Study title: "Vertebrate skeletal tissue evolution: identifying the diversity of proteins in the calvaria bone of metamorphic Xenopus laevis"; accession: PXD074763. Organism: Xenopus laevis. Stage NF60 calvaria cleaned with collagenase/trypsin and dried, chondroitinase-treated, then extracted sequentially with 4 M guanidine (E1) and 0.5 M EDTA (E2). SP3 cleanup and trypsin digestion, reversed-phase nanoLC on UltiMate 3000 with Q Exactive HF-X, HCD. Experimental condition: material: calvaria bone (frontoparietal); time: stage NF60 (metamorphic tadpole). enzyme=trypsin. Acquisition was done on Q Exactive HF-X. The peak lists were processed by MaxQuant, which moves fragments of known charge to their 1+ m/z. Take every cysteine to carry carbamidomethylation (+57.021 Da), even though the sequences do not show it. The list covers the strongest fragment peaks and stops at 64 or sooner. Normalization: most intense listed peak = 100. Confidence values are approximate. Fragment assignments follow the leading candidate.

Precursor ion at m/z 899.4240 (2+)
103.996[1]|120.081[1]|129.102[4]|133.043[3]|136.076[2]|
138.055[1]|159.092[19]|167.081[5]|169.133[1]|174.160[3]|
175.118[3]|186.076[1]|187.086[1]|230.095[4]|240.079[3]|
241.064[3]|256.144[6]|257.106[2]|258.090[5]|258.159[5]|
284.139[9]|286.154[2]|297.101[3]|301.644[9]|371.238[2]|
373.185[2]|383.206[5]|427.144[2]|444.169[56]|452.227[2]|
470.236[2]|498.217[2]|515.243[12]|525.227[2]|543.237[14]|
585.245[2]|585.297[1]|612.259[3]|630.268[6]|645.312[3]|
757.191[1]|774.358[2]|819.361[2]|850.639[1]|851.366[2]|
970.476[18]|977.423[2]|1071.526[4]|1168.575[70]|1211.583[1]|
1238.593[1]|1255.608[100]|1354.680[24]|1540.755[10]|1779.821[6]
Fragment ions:
ion	m/z
y1 +R	175.118
y3 +PV	371.238
y5 +NC	645.312
y6 +E	774.358
y8 +PV	970.476
y9 +T	1071.526
y10 +P	1168.575
y11 +S	1255.608
y12 +V	1354.680
y13 +W	1540.755
b2 +CP	258.090
b3 +W	444.169
b4 +V	543.237
b5 +S	630.268
b2-H2O	240.079
b4-H2O	525.227
b5-H2O	612.259
a1	133.043
a2	230.095
a4	515.243
internal-PW-CO	256.144
internal-WV-CO	258.159
internal-PW	284.139
internal-WV	286.154
internal-WVS	373.185
internal-PWV	383.206
internal-PWVS	470.236
Imm-W	159.092
Leading candidate: CPWVSPTPVENCPVR
Assignment confidence: very strong
Close rivals: none
Modified residues: only the fixed ones
Precursor mass error: -0.2 ppm
Bonds covered: 10 of 14
Measured neutral mass: 1796.833 Da
Order not shown by the fragments: C1-P2, P8-V9, N11-C12, P13-V14